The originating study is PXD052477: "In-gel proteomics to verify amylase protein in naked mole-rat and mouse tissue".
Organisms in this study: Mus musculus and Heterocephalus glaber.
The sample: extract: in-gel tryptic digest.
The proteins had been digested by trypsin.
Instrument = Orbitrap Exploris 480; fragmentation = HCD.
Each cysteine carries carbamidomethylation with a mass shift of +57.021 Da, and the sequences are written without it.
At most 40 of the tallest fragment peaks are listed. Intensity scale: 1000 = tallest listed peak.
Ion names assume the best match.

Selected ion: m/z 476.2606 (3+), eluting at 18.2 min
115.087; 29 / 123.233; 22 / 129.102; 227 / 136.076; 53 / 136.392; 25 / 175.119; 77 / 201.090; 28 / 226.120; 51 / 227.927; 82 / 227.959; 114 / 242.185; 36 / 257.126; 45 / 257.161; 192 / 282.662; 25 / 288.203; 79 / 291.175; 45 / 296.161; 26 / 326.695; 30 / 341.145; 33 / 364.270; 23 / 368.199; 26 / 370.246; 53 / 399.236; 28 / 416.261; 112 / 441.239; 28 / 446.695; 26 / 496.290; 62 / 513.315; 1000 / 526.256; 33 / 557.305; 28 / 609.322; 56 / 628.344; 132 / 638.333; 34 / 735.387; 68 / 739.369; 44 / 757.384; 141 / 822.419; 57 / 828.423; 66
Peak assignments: [(513.32, "y4"), (257.16, "y4++"), (757.38, "y6"), (628.34, "y5"), (416.26, "y3"), (288.20, "y2"), (175.12, "y1"), (828.42, "y7"), (496.29, "y4-NH3"), (370.25, "b3"), (226.12, "int PQ"), (291.18, "b5-H2O++"), (257.13, "int QQ"), (739.37, "y6-H2O"), (242.19, "b2"), (341.15, "int DPQ"), (326.70, "b6-H2O++"), (399.24, "y3-NH3")]
Call: LKQQTAEDPQLR (99%)
Mods: none
Formula: C60H103N19O21
Precursor error: +1.7 ppm
Bond coverage: 9 of 11
Measured neutral mass: 1425.760 Da
Order taken from the database: L1-K2, Q4-T5